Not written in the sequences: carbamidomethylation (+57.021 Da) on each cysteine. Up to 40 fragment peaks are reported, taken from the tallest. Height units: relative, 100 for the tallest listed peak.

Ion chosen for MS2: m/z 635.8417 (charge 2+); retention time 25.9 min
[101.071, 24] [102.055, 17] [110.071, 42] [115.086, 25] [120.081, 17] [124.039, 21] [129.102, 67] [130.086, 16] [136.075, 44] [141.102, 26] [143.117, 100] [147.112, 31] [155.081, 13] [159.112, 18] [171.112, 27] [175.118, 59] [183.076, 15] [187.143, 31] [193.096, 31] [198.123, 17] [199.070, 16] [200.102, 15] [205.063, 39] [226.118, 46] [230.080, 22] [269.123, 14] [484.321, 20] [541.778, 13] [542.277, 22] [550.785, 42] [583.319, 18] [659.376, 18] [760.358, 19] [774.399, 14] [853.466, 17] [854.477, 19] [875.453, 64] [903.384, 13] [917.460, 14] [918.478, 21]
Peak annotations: [(101.071, "imm. Q"), (143.117, "a2"), (171.112, "b2"), (175.118, "y1"), (541.778, "y10-H2O++"), (542.277, "y10-NH3++"), (550.785, "y10++"), (659.376, "y6"), (774.399, "y7"), (875.453, "y8")]
Rank 1: AVPQTDGSVQIR
Certainty: probable, 90%
Modifications: none; Chemical formula: C53H91N17O19; Monoisotopic mass: 1269.6677 Da; Bonds covered: 5 of 11; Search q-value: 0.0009; Residues whose order the peaks leave open: A1-V2, P3-Q4, G7-I11

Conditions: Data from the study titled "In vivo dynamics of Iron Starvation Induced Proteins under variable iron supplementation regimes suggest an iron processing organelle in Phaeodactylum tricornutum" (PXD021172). The sample derives from Phaeodactylum tricornutum. Conditions of this sample: material: cells. Peptides were generated by digestion with trypsin. Spectra were acquired on Q Exactive Plus.